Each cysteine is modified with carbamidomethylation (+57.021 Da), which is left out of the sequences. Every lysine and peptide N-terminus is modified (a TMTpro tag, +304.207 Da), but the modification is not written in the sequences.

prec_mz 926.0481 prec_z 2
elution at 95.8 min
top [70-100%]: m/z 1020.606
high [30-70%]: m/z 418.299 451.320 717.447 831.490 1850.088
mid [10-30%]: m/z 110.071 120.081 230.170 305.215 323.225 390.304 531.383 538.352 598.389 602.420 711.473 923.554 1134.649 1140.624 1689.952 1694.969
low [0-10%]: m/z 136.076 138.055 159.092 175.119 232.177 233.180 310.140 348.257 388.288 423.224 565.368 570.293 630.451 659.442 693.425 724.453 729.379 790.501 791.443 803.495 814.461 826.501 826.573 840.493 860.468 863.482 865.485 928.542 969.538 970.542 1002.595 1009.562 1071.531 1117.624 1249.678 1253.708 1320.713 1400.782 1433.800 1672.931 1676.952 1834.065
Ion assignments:
120.081,F immonium
305.215,whole tag
310.140,int(PPD)
390.304,a1
418.299,b1
423.224,int(PPDI)
451.320,y1
531.383,b2
570.293,int(PPDIF)
598.389,y2
602.420,b3
711.473,y3
717.447,b4
803.495,a5
814.461,b5-NH3
826.501,y4
831.490,b5
923.554,y5
928.542,b6
1002.595,y6-H2O
1020.606,y6
1117.624,y7-NH3
1134.649,y7
1140.624,b8
1249.678,y8
1253.708,b9
1320.713,y9
1400.782,b10
1433.800,y10
Candidates: {"ILADNPPDIFK": "99%"}
PTMs: only the fixed ones
Molecular formula: C74[13C]14H141N15[15N]4O23
Calculated mass: 1850.0799 Da
Share of listed intensity explained: 64%
Backbone bonds with an ion: 10 of 10
Measured neutral mass: 1850.082 Da
Order taken from the database: none

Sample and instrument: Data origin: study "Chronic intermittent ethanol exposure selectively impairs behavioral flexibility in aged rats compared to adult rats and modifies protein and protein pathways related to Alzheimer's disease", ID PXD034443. Sample from Rattus norvegicus. Conditions of this sample: material: hippocampus; time: young adult (8 weeks old at start); tmt mix: ethanol gavage and water gavage rats; fraction: 7. The protease used was trypsin. Mass spectrometer used: Q Exactive HF.